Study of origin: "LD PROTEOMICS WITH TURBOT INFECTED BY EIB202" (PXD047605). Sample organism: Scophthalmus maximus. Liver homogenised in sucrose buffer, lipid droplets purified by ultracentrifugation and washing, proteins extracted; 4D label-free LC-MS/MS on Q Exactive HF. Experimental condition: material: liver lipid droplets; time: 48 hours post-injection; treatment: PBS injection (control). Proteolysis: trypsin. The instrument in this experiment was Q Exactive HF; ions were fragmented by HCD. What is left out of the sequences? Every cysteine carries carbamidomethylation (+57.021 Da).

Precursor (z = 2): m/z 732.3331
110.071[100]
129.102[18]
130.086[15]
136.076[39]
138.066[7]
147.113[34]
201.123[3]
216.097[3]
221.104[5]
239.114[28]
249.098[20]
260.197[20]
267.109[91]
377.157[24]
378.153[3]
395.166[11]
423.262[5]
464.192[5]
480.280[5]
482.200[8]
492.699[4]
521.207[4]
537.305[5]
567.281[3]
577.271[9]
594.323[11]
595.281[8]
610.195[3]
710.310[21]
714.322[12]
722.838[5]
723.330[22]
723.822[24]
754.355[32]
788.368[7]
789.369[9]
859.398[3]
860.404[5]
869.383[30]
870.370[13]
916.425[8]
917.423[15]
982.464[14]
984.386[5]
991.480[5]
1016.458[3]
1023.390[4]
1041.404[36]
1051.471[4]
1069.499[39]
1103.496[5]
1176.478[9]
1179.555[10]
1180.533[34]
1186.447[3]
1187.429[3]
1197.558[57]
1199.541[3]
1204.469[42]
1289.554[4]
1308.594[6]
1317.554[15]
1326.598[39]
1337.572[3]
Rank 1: HEQSIDCGGGYIK
Match confidence: very high
Calculated mass: 1462.6511 Da; Error: +0.4 ppm; Bond coverage: 12 of 12; Observed mass: 1462.652 Da; Order not fixed by the main ion series: none
Explained peaks:
110.071[100] imm(H)
129.102[18] y1-H2O
130.086[15] y1-NH3
136.076[39] imm(Y)
138.066[7] none
147.113[34] y1
201.123[3] internal SI
216.097[3] internal QS
221.104[5] none
239.114[28] a2
249.098[20] b2-H2O
260.197[20] y2
267.109[91] b2
377.157[24] b3-H2O
378.153[3] none
395.166[11] b3
423.262[5] y3
464.192[5] none
480.280[5] y4
482.200[8] b4
492.699[4] b9++
521.207[4] b10++
537.305[5] y5
567.281[3] none
577.271[9] b5-H2O
594.323[11] y6
595.281[8] b5
610.195[3] none
710.310[21] b6
714.322[12] none
722.838[5] none
723.330[22] parent-H2O++
723.822[24] parent-NH3++
754.355[32] y7
788.368[7] none
789.369[9] none
859.398[3] none
860.404[5] none
869.383[30] y8
870.370[13] none
916.425[8] none
917.423[15] none
982.464[14] y9
984.386[5] b9
991.480[5] none
1016.458[3] none
1023.390[4] b10-H2O
1041.404[36] b10
1051.471[4] none
1069.499[39] y10
1103.496[5] none
1176.478[9] a11
1179.555[10] y11-H2O
1180.533[34] y11-NH3
1186.447[3] none
1187.429[3] none
1197.558[57] y11
1199.541[3] none
1204.469[42] b11
1289.554[4] a12
1308.594[6] y12-H2O
1317.554[15] b12
1326.598[39] y12
1337.572[3] none